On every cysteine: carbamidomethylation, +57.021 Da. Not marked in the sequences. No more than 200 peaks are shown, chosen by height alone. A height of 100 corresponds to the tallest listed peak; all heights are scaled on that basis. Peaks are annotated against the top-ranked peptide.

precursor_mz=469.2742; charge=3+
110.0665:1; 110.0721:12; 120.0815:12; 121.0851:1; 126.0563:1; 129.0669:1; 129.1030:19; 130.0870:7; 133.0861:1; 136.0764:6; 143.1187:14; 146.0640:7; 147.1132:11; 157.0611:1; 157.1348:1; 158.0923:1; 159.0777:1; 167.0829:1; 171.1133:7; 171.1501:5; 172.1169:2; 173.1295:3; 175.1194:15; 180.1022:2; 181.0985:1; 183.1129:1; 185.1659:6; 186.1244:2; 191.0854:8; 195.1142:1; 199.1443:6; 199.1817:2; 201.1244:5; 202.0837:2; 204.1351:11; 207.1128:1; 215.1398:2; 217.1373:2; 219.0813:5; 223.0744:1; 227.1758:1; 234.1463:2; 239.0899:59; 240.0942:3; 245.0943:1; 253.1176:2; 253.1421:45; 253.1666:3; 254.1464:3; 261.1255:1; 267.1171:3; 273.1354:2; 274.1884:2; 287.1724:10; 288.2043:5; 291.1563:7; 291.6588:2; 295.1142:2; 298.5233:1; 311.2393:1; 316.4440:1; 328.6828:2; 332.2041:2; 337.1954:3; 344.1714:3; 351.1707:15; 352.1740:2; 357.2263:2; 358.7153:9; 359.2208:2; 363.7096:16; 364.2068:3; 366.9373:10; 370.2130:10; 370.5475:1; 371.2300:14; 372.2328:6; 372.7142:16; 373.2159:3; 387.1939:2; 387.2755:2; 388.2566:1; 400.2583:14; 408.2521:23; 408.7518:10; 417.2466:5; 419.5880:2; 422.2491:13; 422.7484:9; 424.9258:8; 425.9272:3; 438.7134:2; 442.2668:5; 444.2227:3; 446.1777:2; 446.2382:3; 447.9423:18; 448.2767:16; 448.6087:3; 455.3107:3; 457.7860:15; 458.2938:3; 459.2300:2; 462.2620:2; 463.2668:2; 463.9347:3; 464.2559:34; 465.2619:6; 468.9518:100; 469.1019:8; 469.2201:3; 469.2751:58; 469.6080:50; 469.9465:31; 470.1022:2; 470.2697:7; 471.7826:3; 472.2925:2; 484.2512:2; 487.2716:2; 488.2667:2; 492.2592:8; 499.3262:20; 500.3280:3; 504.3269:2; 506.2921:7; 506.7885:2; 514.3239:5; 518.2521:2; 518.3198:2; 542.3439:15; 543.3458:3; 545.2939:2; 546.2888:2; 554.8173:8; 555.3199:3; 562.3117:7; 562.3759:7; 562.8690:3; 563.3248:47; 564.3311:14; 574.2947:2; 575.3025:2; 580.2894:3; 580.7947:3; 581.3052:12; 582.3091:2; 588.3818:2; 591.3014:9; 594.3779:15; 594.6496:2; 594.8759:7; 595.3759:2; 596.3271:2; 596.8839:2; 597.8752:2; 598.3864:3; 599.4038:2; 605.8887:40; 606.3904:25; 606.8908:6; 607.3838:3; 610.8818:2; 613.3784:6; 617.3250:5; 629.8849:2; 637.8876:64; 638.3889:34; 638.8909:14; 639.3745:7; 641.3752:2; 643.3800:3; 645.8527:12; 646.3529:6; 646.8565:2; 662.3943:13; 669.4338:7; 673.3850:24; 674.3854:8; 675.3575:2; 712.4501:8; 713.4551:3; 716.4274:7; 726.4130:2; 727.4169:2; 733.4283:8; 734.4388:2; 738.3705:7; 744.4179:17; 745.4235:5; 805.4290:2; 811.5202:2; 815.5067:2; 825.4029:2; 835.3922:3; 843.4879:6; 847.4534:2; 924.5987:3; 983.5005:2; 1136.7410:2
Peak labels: 147.1132: y1 +K; 204.1351: y2 +G; 351.1707: y3 +M(+15.99); 464.2559: y4 +L; 563.3248: y5 +V; 662.3943: y6 +V; 733.4283: y7 +A; 637.8876: y12²⁺; 219.0813: b2 +MS; 488.2667: b4 +LR; 545.2939: b5 +G; 673.3850: b6 +K; 337.1954: b6²⁺; 744.4179: b7 +A; 372.7142: b7²⁺; 843.4879: b8 +V; 422.2491: b8²⁺; 471.7826: b9²⁺ +V; 129.1030: y1-H2O; 130.0870: y1-NH3; 186.1244: y2-H2O; 287.1724: y3-CH4SO; 400.2583: y4-CH4SO; 499.3262: y5-CH4SO; 669.4338: y7-CH4SO; 605.8887: y12-CH4SO²⁺; 328.6828: b6-NH3²⁺; 726.4130: b7-H2O; 363.7096: b7-H2O²⁺; 191.0854: a2; 716.4274: a7; 447.9423: p-CH4SO³⁺; 463.2668: p-H2O³⁺; 469.2751: p³⁺; 357.2263: SLR internal; 455.3107: LRGK internal; 352.1740: y3+i; 373.2159: b7²⁺+i; 422.7484: b8²⁺+i; 448.2767: p-CH4SO³⁺+i; 448.6087: p-CH4SO³⁺+2i; 465.2619: y4+i; 469.6080: p³⁺+i; 469.9465: p³⁺+2i; 500.3280: y5-CH4SO+i; 564.3311: y5+i; 606.3904: y12-CH4SO²⁺+i; 606.8908: y12-CH4SO²⁺+2i; 638.3889: y12²⁺+i; 638.8909: y12²⁺+2i; 674.3854: b6+i; 727.4169: b7-H2O+i; 745.4235: b7+i
Matches: {"MSLRGKAVVLM(+15.99)GK": "99%"}
Modified residues: oxidation on M11
Elemental formula: C60H112N18O16S2
Calculated monoisotopic mass: 1404.7945 Da
Error: +4.4 ppm
Organism: Homo sapiens
Measured neutral mass: 1404.801 Da
Stretches of unproven order: L3-R4

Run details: Source species: Homo sapiens. Peptides were generated by digestion with trypsin. Fragmentation by HCD.